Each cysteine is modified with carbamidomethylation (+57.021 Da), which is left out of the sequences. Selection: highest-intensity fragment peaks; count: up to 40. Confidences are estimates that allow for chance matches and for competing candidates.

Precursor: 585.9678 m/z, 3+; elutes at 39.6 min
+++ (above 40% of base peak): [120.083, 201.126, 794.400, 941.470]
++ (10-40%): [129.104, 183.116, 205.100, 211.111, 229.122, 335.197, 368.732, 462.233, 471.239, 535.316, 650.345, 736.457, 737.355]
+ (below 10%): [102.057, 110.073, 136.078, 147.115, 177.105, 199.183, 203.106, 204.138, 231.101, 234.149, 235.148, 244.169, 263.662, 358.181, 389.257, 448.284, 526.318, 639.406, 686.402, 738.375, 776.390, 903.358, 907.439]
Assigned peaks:
* 102.057 = E immonium
* 110.073 = H immonium
* 136.078 = Y immonium
* 203.106 = a2
* 231.101 = b2
* 263.662 = y4(2+)
* 368.732 = y6(2+)
* 389.257 = y3
* 526.318 = y4
* 639.406 = y5
* 736.457 = y6
* 903.358 = b8-H2O
Match: TEH[+15.9949]YSEGTVPLHTLR
Posterior probability: 35%

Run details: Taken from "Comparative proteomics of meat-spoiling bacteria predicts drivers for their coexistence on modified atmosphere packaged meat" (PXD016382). Conditions of this sample: material: bacterial cells; medium: meat simulation medium; time: exponential growth phase. enzyme=trypsin. MS instrument: Q Exactive HF-X | fragmentation: HCD.